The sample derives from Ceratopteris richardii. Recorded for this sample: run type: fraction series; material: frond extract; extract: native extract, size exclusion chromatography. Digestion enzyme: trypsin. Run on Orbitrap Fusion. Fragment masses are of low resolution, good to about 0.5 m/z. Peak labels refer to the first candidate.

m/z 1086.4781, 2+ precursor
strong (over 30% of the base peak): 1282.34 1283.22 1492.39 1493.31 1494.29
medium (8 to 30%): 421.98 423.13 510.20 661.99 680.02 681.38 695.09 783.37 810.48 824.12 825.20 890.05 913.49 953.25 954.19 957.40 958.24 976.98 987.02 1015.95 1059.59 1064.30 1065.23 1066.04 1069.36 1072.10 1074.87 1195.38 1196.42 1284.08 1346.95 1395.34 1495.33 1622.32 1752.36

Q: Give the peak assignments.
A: 510.20 y(4) | 695.09 y(6) +NA | 824.12 y(7) +E | 953.25 y(8) +E | 1195.38 y(10) +LE | 1282.34 y(11) +S | 1395.34 y(12) +I | 1492.39 y(13) +P | 957.40 y(16)++ +YEE | 421.98 b(3) +EEY | 680.02 b(5) +EE | 890.05 b(7) +PI | 1064.30 y(9)-H2O | 661.99 b(5)-H2O | 825.20 y(7) isotope | 1196.42 y(10) isotope | 1283.22 y(11) isotope | 1493.31 y(13) isotope

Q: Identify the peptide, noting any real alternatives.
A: EEYEEPISLEEENASFEK
Confidence: 0.99

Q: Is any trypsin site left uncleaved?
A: No, none.

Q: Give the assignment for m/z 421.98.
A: The ion b(3) gives the peak at m/z 421.98; it corresponds to the first 3 residues (EEY), charge 1+.